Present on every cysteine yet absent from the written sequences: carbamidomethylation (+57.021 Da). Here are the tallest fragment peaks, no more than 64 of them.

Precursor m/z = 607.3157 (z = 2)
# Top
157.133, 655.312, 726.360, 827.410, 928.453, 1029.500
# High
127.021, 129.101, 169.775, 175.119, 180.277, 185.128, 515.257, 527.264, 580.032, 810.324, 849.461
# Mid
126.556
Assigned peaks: 827.410 y7, 1029.500 y9, 157.133 a2, 726.360 y6, 928.453 y8, 515.257 y9(2+), 527.264 y4, 185.128 b2, 175.119 y1
Candidate: AITTTAQSHQR
Assignment confidence: secure
Elemental formula: C49H84N18O18
Calculated monoisotopic mass: 1212.6211 Da
Precursor mass error: -3.5 ppm
Cleavages seen: 6 of 10
Observed mass: 1212.617 Da

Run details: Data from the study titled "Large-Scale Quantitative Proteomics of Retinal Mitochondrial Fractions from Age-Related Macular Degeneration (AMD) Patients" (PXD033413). Sample from Homo sapiens. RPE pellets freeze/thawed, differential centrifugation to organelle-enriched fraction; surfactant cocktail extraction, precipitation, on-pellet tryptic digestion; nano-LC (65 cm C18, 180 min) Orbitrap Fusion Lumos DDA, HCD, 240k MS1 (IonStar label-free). The sample: material: retinal pigment epithelium, organelle-enriched fraction; clinical group: early AMD (Minnesota Grading System stage 2). Proteins were subjected to digestion with trypsin. Instrument used: Orbitrap Fusion Lumos.